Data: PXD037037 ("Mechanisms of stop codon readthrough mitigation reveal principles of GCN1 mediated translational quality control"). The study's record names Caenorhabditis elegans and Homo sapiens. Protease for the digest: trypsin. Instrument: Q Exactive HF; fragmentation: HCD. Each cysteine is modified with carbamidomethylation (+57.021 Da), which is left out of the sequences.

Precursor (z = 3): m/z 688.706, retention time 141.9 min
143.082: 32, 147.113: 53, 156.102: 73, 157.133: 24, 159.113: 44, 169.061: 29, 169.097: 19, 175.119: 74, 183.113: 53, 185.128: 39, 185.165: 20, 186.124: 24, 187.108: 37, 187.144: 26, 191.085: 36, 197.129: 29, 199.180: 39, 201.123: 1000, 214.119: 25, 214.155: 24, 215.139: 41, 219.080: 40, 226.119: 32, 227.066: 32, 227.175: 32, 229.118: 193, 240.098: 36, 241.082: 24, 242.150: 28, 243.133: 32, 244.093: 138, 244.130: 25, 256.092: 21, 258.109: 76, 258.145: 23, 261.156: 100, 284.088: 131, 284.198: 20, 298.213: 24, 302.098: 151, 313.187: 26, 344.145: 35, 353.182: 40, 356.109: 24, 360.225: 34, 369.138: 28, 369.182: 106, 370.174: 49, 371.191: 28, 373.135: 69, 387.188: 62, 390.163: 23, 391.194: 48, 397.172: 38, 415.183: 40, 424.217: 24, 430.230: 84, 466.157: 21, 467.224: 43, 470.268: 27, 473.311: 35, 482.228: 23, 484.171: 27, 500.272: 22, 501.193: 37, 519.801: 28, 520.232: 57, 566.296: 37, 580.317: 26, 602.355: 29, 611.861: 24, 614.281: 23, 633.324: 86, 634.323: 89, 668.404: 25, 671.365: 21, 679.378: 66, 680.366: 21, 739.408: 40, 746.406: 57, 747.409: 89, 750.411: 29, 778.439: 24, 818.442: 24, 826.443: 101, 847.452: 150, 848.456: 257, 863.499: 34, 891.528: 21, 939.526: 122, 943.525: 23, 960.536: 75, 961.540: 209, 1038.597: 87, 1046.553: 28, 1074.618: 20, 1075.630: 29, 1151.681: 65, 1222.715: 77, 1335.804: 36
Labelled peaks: 147.11 y1, 261.16 y2, 360.23 y3, 473.31 y4, 602.36 y5, 739.41 y6, 826.44 y7, 939.53 y8, 470.27 y8++, 1038.60 y9, 519.80 y9++, 1151.68 y10, 1222.72 y11, 611.86 y11++, 1335.80 y12, 668.40 y12++, 229.12 b2, 344.15 b3, 244.13 y2-NH3, 201.12 a2, 284.20 internal ALV, 298.21 internal LAL, 313.19 internal QLA, 353.18 internal EQL-H2O, 371.19 internal EQL, 373.14 internal DQE, 467.22 internal LSHE, 501.19 internal DQEQ
Possible sequences:
1. DIDQEQLALVLSHELVNK | 99%
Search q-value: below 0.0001 | Protein match: Suppressor of Ty 6 homolog (emb-5, P34703) | Residues: 917-934 | Protein's organism: Caenorhabditis elegans | Measured neutral mass: 2063.096 Da | Stretches of unproven order: D1-I2, Q4-Q6
Likely interfering peptide: EGDILTLLESER/2 at m/z 687.86, with 175.12 y1, 302.10 b3, 391.19 y3, 415.18 b4, 633.32 y5, 746.41 y6, 847.45 y7, 960.54 y8